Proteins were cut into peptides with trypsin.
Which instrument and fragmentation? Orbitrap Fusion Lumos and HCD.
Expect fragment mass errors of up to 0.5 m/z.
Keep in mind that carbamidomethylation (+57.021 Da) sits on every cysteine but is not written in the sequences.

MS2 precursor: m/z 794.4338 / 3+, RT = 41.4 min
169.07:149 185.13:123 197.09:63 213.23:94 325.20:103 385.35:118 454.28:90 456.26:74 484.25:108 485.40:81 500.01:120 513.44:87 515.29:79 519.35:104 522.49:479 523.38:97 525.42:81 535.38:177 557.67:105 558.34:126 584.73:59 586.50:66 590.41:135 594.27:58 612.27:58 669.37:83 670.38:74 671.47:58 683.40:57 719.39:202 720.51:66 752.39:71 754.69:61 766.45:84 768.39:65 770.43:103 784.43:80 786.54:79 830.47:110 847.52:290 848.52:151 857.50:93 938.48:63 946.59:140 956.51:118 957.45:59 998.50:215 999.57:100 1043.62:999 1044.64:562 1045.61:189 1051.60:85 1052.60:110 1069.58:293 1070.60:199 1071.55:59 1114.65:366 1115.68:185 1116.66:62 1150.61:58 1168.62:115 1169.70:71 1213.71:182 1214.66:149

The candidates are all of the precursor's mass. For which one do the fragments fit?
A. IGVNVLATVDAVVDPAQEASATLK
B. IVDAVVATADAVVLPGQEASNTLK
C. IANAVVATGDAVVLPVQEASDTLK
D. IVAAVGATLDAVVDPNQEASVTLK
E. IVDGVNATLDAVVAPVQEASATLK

E, i.e. IVDGVNATLDAVVAPVQEASATLK.

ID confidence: 99%
Annotation: y5+ (519.35), y6+ (590.41), y7+ (719.39), y8+ (847.52), y9+ (946.59), y10+ (1043.62), y10++ (522.49), y11+ (1114.65), y12+ (1213.71), b2+ (213.23), b4+ (385.35), b5+ (484.25), b7+ (669.37), b8+ (770.43), b10+ (998.50), b11+ (1069.58), b12+ (1168.62), b12++ (584.73), y8-NH3+ (830.47), y14-H2O++ (683.40), b8-H2O+ (752.39), b11-H2O+ (1051.60), b12-H2O+ (1150.61), a2+ (185.13), b11-NH3+ or b22-H2O++ (1052.60), y7+ 13C (720.51), y8+ 13C (848.52), b10+ 13C (999.57), y10+ 13C (1044.64), b11+ 13C (1070.60), y11+ 13C (1115.68), b12+ 13C (1169.70), y12+ 13C (1214.66)